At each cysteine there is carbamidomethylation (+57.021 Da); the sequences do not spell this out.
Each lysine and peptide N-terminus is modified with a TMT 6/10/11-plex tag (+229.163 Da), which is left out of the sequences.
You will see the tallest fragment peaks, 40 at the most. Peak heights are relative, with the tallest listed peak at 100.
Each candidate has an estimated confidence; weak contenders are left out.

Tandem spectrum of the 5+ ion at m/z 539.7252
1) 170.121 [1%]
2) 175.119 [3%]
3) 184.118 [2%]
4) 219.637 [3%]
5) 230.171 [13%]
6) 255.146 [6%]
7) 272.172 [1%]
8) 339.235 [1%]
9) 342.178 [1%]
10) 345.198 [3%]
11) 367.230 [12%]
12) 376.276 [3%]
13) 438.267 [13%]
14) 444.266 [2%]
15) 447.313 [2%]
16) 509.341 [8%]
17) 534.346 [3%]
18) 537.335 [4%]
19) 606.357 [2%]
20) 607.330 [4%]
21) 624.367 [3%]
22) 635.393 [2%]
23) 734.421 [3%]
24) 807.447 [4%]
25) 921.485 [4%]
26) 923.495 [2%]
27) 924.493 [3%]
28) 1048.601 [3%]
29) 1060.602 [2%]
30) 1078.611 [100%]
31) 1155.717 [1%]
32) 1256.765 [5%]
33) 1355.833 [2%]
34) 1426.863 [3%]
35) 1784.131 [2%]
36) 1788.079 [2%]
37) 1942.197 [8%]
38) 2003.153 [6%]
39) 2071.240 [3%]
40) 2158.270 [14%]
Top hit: HAVSEGTKAVTKYTSAK 0.99
Modified residues: only the fixed ones
Formula: C109[13C]16H208N26[15N]4O34
Theoretical neutral mass: 2693.5887 Da
Matched intensity: 42%
Backbone bonds with an ion: 14 of 16
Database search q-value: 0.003
Order taken from the database: G6-T7, K12-Y13
Identified fragments: y1 +K (376.276), y2 +A (447.313), y3 +S (534.346), y4 +T (635.393), y6 +KY (1155.717), y7 +T (1256.765), y8 +V (1355.833), y9 +A (1426.863), y10 +K (1784.131), y12 +GT (1942.197), y13 +E (2071.240), y14 +S (2158.270), b1 +H (367.230), b1(2+) (184.118), b2 +A (438.267), b2(2+) (219.637), b3 +V (537.335), b4 +S (624.367), b4-H2O (606.357), a1 (339.235), a3 (509.341), whole tag (230.171)

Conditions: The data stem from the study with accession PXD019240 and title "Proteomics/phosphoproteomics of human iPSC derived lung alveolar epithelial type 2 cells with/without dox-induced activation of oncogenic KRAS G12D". Organism(s): Homo sapiens. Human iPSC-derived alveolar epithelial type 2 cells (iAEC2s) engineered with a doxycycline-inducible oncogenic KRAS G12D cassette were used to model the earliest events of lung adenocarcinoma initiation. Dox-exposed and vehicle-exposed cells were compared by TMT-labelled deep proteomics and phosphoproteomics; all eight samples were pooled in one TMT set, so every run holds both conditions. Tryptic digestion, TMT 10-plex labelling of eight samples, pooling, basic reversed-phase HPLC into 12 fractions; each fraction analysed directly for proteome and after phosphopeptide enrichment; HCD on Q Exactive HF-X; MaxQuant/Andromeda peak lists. Conditions of this sample: strain: iPSC line with NKX2-1 GFP and SFTPC tdTomato reporters; material: iPSC-derived alveolar epithelial type 2 cells; genotype: doxycycline-inducible KRAS G12D in AAVS1; extract: phosphopeptide enrichment; tmt mix: doxycycline vs vehicle. Peptides were produced with trypsin as the protease. For these measurements the instrument was Q Exactive HF-X. Peaks come from MaxQuant's processed lists, in which most multiply charged fragments are given as 1+.